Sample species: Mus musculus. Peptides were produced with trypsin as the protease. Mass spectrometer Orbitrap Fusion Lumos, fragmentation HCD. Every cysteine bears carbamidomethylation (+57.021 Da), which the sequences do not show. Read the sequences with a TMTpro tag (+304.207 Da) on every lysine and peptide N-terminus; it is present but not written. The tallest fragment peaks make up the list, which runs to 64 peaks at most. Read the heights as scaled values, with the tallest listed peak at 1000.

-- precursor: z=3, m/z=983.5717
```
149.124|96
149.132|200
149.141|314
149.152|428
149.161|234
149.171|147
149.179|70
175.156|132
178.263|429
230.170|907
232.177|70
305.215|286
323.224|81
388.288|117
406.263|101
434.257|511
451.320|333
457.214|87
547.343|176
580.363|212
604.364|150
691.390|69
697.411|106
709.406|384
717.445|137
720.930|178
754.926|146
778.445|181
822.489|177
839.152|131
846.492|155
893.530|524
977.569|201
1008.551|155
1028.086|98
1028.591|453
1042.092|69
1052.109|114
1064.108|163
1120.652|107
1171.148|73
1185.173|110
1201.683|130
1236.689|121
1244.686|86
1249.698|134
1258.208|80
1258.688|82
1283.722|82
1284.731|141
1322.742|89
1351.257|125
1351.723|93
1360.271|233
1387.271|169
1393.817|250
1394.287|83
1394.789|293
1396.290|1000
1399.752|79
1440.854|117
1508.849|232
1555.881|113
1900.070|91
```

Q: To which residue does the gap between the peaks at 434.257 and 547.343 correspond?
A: Delta = 113.086; match: leucine or isoleucine (L/I) (residue mass 113.084).

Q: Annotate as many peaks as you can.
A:
451.320	y1
580.363	y2
709.406	y3
822.489	y4
893.530	y5
1008.551	y6
1440.854	y7
720.930	y7(2+)
1555.881	y8
778.445	y8(2+)
1052.109	y10(2+)
1201.683	y13(2+)
839.152	y14(3+)
434.257	b1
547.343	b2
604.364	b3
717.445	b4
846.492	b5
1393.817	b7
697.411	b7(2+)
1508.849	b8
754.926	b8(2+)
1028.591	b10(2+)
1064.108	b11(2+)
1120.652	b12(2+)
1185.173	b13(2+)
1249.698	b14(2+)
691.390	y3-18
406.263	a1
977.569	precursor-18(3+)
305.215	tag ion

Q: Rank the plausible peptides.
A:
1) ELGLEKDDKDAIEEK - near certain, 99%